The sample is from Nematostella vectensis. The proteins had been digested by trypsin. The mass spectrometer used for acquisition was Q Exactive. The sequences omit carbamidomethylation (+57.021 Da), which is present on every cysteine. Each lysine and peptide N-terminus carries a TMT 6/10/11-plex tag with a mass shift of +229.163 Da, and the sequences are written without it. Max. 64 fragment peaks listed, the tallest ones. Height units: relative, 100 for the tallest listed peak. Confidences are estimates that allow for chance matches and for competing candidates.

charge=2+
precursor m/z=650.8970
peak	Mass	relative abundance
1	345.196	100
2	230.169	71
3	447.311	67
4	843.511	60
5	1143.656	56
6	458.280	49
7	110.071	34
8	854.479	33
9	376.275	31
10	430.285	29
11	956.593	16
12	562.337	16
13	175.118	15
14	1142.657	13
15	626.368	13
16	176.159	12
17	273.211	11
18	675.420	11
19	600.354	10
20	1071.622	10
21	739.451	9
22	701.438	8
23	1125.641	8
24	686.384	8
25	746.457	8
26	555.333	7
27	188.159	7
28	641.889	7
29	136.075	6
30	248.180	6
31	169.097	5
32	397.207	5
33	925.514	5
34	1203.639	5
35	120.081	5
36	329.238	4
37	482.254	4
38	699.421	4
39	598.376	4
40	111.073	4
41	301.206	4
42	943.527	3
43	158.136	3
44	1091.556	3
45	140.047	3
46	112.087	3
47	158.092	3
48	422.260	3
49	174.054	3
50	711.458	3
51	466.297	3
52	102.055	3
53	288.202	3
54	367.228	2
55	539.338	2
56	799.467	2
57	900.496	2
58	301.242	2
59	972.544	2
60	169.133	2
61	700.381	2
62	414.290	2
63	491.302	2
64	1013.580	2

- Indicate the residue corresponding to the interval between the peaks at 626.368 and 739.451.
  The spacing of 113.083 matches leucine or isoleucine (L/I), whose residue mass is 113.084.

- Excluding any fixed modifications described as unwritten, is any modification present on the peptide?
  Modifications to report: none.

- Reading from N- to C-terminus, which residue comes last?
  Lysine, K.

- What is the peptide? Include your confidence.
  * DLPALDAK 99%

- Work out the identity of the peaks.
  169.097 [int PA]; 230.169 [whole tag]; 345.196 [b1]; 376.275 [y1]; 397.207 [int PALD]; 422.260 [y6++]; 430.285 [a2]; 447.311 [y2]; 458.280 [b2]; 555.333 [b3]; 562.337 [y3]; 598.376 [a4]; 626.368 [b4]; 641.889 [precursor-H2O++]; 675.420 [y4]; 711.458 [a5]; 739.451 [b5]; 746.457 [y5]; 843.511 [y6]; 854.479 [b6]; 925.514 [b7]; 956.593 [y7]

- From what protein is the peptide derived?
  Amidohydrolase 3 domain-containing protein (NEMVEDRAFT_v1g202708, A7RVE1), residues 130 to 137 (not unique: other genes encoding it, 2).

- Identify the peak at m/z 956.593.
  Ion: y7. m/z: 956.593. Corresponds to the last 7 residues (LPALDAK), charge 1+.

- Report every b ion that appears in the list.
  b1, b2, b3, b4, b5, b6 and b7.